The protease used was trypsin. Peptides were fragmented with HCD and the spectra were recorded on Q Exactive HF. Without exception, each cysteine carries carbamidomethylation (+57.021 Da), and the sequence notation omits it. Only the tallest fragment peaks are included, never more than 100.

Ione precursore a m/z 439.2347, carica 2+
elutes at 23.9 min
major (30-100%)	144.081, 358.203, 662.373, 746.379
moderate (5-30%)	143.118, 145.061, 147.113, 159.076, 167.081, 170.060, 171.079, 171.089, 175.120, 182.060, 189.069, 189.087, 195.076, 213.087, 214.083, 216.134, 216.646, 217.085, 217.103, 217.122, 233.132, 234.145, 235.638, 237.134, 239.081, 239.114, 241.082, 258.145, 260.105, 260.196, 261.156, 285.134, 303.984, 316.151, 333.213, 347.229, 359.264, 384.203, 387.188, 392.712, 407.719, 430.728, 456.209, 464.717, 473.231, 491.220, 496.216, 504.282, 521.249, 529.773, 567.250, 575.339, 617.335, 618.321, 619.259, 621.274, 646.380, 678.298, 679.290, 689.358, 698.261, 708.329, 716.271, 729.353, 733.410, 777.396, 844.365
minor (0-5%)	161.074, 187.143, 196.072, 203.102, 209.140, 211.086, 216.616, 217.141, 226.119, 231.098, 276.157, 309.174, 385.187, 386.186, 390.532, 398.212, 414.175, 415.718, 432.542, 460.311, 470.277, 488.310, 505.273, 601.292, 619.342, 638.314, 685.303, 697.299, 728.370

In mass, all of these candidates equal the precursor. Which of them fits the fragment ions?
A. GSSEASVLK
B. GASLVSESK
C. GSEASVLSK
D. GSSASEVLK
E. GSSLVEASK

The peptide is GSSASEVLK (D). Matches (b and y ions) = 6 for A, 3 for B, 5 for C, 8 for D and 5 for E.

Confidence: high
Labelled peaks: 145.061 is b2 | 147.113 is y1 | 214.083 is b3-H2O | 260.196 is y2 | 358.203 is y7-H2O²⁺ | 359.264 is y3 | 430.728 is precursor-NH3²⁺ | 488.310 is y4 | 575.339 is y5 | 646.380 is y6 | 733.410 is y7
Likely also present: HTEQAEFHVSK (3+), giving 234.145 is y2 | 239.114 is b2 | 333.213 is y3 | 496.216 is b4 | 567.250 is b5 | 746.379 is y6